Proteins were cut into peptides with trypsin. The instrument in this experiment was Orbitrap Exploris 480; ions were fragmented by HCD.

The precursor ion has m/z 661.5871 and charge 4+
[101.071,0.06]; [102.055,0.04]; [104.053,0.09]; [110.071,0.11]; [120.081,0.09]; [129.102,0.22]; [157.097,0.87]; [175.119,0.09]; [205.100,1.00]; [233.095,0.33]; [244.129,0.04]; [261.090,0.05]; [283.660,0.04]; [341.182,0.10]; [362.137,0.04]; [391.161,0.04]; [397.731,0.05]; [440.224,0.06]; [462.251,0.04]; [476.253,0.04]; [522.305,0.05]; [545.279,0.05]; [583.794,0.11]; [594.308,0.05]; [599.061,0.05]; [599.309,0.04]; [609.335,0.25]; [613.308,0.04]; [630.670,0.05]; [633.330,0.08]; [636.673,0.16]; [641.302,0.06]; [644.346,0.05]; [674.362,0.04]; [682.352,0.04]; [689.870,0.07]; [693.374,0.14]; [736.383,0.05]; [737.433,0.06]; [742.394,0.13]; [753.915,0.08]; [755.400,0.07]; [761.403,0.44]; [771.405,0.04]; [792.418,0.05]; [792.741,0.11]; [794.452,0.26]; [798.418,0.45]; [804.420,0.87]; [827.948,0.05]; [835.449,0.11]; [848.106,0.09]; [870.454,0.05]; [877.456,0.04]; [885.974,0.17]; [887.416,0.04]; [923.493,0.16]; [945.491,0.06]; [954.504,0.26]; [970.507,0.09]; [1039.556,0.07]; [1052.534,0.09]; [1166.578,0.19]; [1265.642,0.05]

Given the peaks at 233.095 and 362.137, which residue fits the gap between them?
Delta = 129.042; match: glutamate (E) (residue mass 129.043).

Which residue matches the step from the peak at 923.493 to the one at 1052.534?
The gap amounts to 129.041; the matching residue is glutamate (E) at residue mass 129.043.

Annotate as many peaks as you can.
175.12,y1 +R
522.31,y4 +TFV
609.34,y5 +S
737.43,y6 +K
794.45,y7 +G
397.73,y7(2+)
923.49,y8 +E
462.25,y8(2+)
1052.53,y9 +E
1166.58,y10 +N
583.79,y10(2+)
1265.64,y11 +V
633.33,y11(2+)
689.87,y12(2+) +L
753.92,y13(2+) +K
835.45,y14(2+) +Y
885.97,y15(2+) +T
954.50,y16(2+) +H
636.67,y16(3+)
674.36,y17(3+) +I
1039.56,y18(2+) +G
693.37,y18(3+)
742.39,y19(3+) +F
761.40,y20(3+) +G
804.42,y21(3+) +E
848.11,y22(3+) +M
233.10,b2 +TM
362.14,b3 +E
877.46,y15-NH3(2+)
945.49,y16-H2O(2+)
205.10,a2
261.09,internal ME
391.16,internal EGFG
102.06,Imm-E
104.05,Imm-M
110.07,Imm-H
120.08,Imm-F

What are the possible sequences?
#1 TMEGFGIHTYKLVNEEGKSTFVR, 0.99